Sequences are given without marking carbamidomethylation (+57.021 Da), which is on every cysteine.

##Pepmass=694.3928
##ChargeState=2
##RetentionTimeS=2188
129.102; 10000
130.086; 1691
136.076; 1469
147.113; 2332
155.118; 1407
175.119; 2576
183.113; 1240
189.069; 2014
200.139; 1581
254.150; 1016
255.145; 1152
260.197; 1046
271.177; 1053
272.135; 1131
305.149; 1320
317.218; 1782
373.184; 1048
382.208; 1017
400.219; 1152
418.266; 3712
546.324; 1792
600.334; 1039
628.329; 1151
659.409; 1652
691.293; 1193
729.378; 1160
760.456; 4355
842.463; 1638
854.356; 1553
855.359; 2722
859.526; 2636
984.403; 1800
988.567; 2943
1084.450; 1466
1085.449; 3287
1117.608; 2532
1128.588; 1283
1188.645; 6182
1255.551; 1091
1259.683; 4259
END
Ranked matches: {"KAAEEVTLQTGIK": 0.99}
PTMs: none | Formula: C60H106N16O21 | Monoisotopic mass: 1386.7718 Da | Error: -0.6 ppm | Backbone bonds with an ion: 12 of 12 | Protein match: Methionine synthase (MTR, Q99707) | Residues: 127-139 | Protein's organism: Homo sapiens | Precursor neutral mass: 1386.771 Da | Order not fixed by the main ion series: none
Fragment annotation:
y1-18: 129.10
y11: 1188.65
y7: 760.46
y12: 1259.68
y4: 418.27
y9: 988.57
y8: 859.53
y10: 1117.61
y1: 147.11
y5: 546.32
y3: 317.22
y1-17: 130.09
y6: 659.41
b8: 842.46
b2: 200.14
b11: 1128.59
b2-17: 183.11
b7: 729.38
b4: 400.22
b6: 628.33
b3: 271.18
y2: 260.20
a6: 600.33
b4-18: 382.21
b3-17: 254.15

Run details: This one is from Homo sapiens. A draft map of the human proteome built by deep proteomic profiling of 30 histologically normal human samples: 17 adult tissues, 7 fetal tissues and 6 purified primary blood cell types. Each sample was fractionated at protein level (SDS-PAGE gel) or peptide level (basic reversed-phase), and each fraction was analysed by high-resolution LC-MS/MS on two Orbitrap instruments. Sample conditions: clinical group: histologically normal; time: adult; material: testis; extract: basic reversed-phase peptide fractionation; method: basic reversed-phase fractionation, LTQ Orbitrap Elite; fraction: 23. The protein sample was treated with trypsin for digestion. Fragmentation type: HCD.